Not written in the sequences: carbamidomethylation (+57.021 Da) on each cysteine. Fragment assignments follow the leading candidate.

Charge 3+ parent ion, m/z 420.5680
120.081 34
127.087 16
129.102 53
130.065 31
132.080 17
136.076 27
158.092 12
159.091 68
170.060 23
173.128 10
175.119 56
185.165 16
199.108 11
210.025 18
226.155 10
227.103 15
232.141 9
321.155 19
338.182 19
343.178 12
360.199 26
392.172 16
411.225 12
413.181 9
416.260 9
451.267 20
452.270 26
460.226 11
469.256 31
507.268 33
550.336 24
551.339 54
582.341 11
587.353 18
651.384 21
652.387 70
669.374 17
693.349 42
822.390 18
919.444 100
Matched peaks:
mz,ion
175.12,y1
232.14,y2
360.20,y3
507.27,y4
693.35,y5
822.39,y6
919.44,y7
460.23,y7^2
158.09,y1-17
185.17,a2
199.11,int PE-28
226.16,int KP
227.10,int PE
413.18,int PEW
120.08,F immonium
159.09,W immonium
Rank 1: VLKPEWFQGR
Probability correct: 99%
Modified residues: none
Formula: C60H90N16O14
Calculated mass: 1258.6822 Da
Matched intensity: 45%
Backbone bonds with an ion: 7 of 9
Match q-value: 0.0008

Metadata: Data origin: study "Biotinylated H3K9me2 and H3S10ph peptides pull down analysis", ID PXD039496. Sample from Mus musculus. Recorded for this sample: strain: EGFP-SSC cell line; material: spermatogonial stem cell lysate; treatment: H3S10ph peptide bait; time: 48 h differentiation co-culture; extract: biotin-streptavidin peptide pull-down, on-bead digest. Proteolysis: trypsin. Mass spectrometer: Orbitrap Fusion Lumos. Fragment m/z values are singly charged equivalents where a charge could be assigned, and as recorded otherwise.